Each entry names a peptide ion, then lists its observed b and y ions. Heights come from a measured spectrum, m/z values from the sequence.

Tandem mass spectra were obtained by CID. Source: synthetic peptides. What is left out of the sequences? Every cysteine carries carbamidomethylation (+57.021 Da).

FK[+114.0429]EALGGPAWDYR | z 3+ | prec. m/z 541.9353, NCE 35
227.108 ... 10 y3²⁺
295.650 ... 10 b4²⁺
320.148 ... 40 y4²⁺
338.182 ... 350 y2
352.192 ... 20 b5²⁺
355.666 ... 10 y5²⁺
380.703 ... 10 b6²⁺
390.214 ... 60 b2
404.193 ... 999 y6²⁺
409.214 ... 60 b7²⁺
432.704 ... 260 y7²⁺
453.209 ... 240 y3
457.740 ... 80 b8²⁺
461.214 ... 170 y8²⁺
493.259 ... 320 b9²⁺
517.756 ... 110 y9²⁺
519.256 ... 60 b3
553.275 ... 20 y10²⁺
586.298 ... 150 b10²⁺
590.293 ... 50 b4
617.796 ... 80 y11²⁺
639.289 ... 579 y4
643.812 ... 110 b11²⁺
703.377 ... 230 b5
710.326 ... 110 y5
725.344 ... 20 b12²⁺
738.865 ... 30 y12²⁺
760.399 ... 120 b6
807.378 ... 140 y6
817.420 ... 340 b7
864.400 ... 30 y7
921.421 ... 60 y8
985.510 ... 40 b9

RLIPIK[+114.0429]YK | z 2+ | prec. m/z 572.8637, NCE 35
270.192 ... 80 b2
310.176 ... 390 y2
383.277 ... 999 b3
418.279 ... 30 b6²⁺
480.329 ... 30 b4
499.811 ... 60 b7²⁺
552.314 ... 340 y3
593.413 ... 529 b5
665.398 ... 20 y4
762.451 ... 619 y5
835.551 ... 899 b6
875.535 ... 50 y6
988.619 ... 90 y7
998.615 ... 490 b7

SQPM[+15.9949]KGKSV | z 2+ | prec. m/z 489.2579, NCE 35
205.118 ... 50 y2
216.098 ... 410 b2
381.713 ... 709 y7²⁺
387.202 ... 60 b7²⁺
390.235 ... 20 y4
430.718 ... 130 b8²⁺
518.330 ... 10 y5
645.302 ... 20 b6
762.418 ... 999 y7
773.397 ... 100 b7

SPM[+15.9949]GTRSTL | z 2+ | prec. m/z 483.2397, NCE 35
185.092 ... 150 b2
233.150 ... 50 y2
317.680 ... 30 y6²⁺
320.182 ... 40 y3
323.652 ... 20 b6²⁺
332.127 ... 240 b3
389.149 ... 70 b4
391.197 ... 679 y7²⁺
417.692 ... 879 b8²⁺
439.724 ... 939 y8²⁺
476.283 ... 140 y4
577.330 ... 180 y5
634.352 ... 999 y6
646.298 ... 70 b6
733.330 ... 70 b7
781.387 ... 430 y7
834.377 ... 110 b8
878.440 ... 10 y8

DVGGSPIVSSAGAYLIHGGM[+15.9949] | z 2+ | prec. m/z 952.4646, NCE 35
416.178 ... 70 b5
417.155 ... 140 y4
513.230 ... 10 b6
530.239 ... 90 y5
590.277 ... 30 y12²⁺
626.314 ... 110 b7
643.323 ... 230 y6
725.383 ... 250 b8
744.879 ... 509 y15²⁺
788.395 ... 70 y16²⁺
806.387 ... 350 y7
812.415 ... 100 b9
816.906 ... 30 y17²⁺
841.431 ... 10 b18²⁺
845.417 ... 170 y18²⁺
869.942 ... 50 b19²⁺
877.424 ... 180 y8
894.951 ... 60 y19²⁺
899.447 ... 60 b10
934.445 ... 719 y9
970.484 ... 80 b11
1005.482 ... 260 y10
1027.505 ... 40 b12
1092.514 ... 360 y11
1098.543 ... 120 b13
1179.546 ... 999 y12
1261.606 ... 120 b14
1278.615 ... 440 y13
1374.690 ... 50 b15
1391.699 ... 30 y14
1487.774 ... 60 b16
1488.752 ... 400 y15
1575.784 ... 10 y16
1624.833 ... 20 b17

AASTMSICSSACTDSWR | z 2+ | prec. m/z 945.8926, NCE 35
361.198 ... 40 y2
448.230 ... 120 y3
462.202 ... 30 b5
549.234 ... 30 b6
563.257 ... 120 y4
615.237 ... 10 y10²⁺
662.318 ... 40 b7
664.305 ... 210 y5
715.295 ... 50 y12²⁺
780.816 ... 40 y13²⁺
822.348 ... 60 b8
824.336 ... 380 y6
831.339 ... 90 y14²⁺
874.855 ... 90 y15²⁺
895.373 ... 350 y7
909.380 ... 90 b9
910.374 ... 40 y16²⁺
982.405 ... 320 y8
996.412 ... 40 b10
1067.450 ... 60 b11
1069.437 ... 420 y9
1227.480 ... 70 b12
1229.467 ... 999 y10
1328.528 ... 40 b13
1342.551 ... 220 y11
1429.583 ... 400 y12
1443.555 ... 90 b14
1530.587 ... 50 b15
1560.624 ... 60 y13
1716.666 ... 50 b16

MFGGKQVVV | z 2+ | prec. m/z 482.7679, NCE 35
217.155 ... 70 y2
279.116 ... 170 b2
336.138 ... 30 b3
374.694 ... 110 b7²⁺
393.159 ... 10 b4
417.248 ... 40 y8²⁺
424.228 ... 999 b8²⁺
521.254 ... 10 b5
629.398 ... 20 y6
649.313 ... 20 b6
686.420 ... 420 y7
748.381 ... 280 b7
833.488 ... 50 y8
847.449 ... 280 b8

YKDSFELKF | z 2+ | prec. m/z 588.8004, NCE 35
166.086 ... 20 y1
247.616 ... 100 b4²⁺
292.166 ... 250 b2
294.181 ... 170 y2
407.193 ... 400 b3
442.213 ... 140 b7²⁺
494.225 ... 40 b4
506.261 ... 280 b8²⁺
507.269 ... 230 y8²⁺
536.308 ... 180 y4
641.293 ... 90 b5
683.376 ... 70 y5
770.408 ... 519 y6
883.420 ... 789 b7
885.435 ... 999 y7
1011.515 ... 180 b8
1013.530 ... 40 y8

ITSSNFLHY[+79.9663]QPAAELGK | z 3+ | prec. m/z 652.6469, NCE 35
215.139 ... 50 b2
317.218 ... 10 y3
343.198 ... 30 y7²⁺
517.298 ... 20 y5
588.335 ... 30 y6
597.271 ... 30 y10²⁺
636.276 ... 210 b10²⁺
685.388 ... 200 y7
727.347 ... 30 y12²⁺
784.369 ... 30 y13²⁺
820.361 ... 10 b14²⁺
827.885 ... 80 y14²⁺
871.401 ... 999 y15²⁺
921.925 ... 310 y16²⁺
1271.546 ... 10 b10

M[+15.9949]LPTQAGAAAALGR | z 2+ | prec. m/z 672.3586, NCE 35
261.127 ... 50 b2
443.249 ... 10 y10²⁺
459.227 ... 20 b4
493.773 ... 10 y11²⁺
542.299 ... 999 y12²⁺
558.336 ... 10 y6
587.286 ... 60 b5
757.432 ... 180 y9
885.490 ... 50 y10
986.538 ... 20 y11
1083.591 ... 340 y12

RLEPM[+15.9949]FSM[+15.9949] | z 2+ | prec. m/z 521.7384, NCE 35
166.053 ... 180 y1
253.085 ... 230 y2
270.192 ... 50 b2
395.699 ... 10 b6²⁺
399.235 ... 999 b3
400.154 ... 340 y3
439.215 ... 80 b7²⁺
496.288 ... 20 b4
547.189 ... 20 y4
643.323 ... 230 b5
644.242 ... 919 y5
773.284 ... 30 y6
790.392 ... 420 b6
877.424 ... 370 b7

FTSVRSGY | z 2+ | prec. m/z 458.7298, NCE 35
182.081 ... 160 y1
239.103 ... 20 y2
249.123 ... 340 b2
326.135 ... 110 y3
334.672 ... 30 y6²⁺
368.193 ... 50 b7²⁺
385.196 ... 10 y7²⁺
435.224 ... 10 b4
482.236 ... 90 y4
581.304 ... 80 y5
591.325 ... 50 b5
668.336 ... 999 y6
678.357 ... 10 b6
735.378 ... 190 b7
769.384 ... 80 y7

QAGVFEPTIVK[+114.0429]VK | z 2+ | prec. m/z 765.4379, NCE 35
246.181 ... 10 y2
257.124 ... 10 b3
356.193 ... 120 b4
449.790 ... 70 y7²⁺
488.319 ... 100 y3
503.261 ... 40 b5
587.388 ... 200 y4
632.304 ... 90 b6
642.851 ... 10 b11²⁺
665.890 ... 80 y11²⁺
692.385 ... 10 b12²⁺
700.472 ... 50 y5
701.409 ... 40 y12²⁺
729.357 ... 10 b7
801.519 ... 20 y6
898.572 ... 999 y7
943.488 ... 20 b9
1027.615 ... 300 y8
1042.557 ... 20 b10
1174.683 ... 380 y9
1273.751 ... 10 y10
1330.773 ... 40 y11
1383.763 ... 30 b12

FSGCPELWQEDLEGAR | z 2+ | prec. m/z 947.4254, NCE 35
303.178 ... 70 y3
432.220 ... 70 y4
452.160 ... 170 b4
545.304 ... 140 y5
660.331 ... 230 y6
678.255 ... 80 b6
721.849 ... 450 y12²⁺
789.374 ... 270 y7
791.339 ... 210 b7
801.865 ... 180 y13²⁺
830.375 ... 170 y14²⁺
873.891 ... 70 y15²⁺
917.432 ... 579 y8
977.419 ... 180 b8
1103.512 ... 819 y9
1105.477 ... 130 b9
1216.596 ... 290 y10
1234.520 ... 80 b10
1345.638 ... 60 y11
1349.547 ... 90 b11
1442.691 ... 999 y12
1462.631 ... 50 b12
1591.673 ... 80 b13
1659.743 ... 10 y14
1719.732 ... 40 b15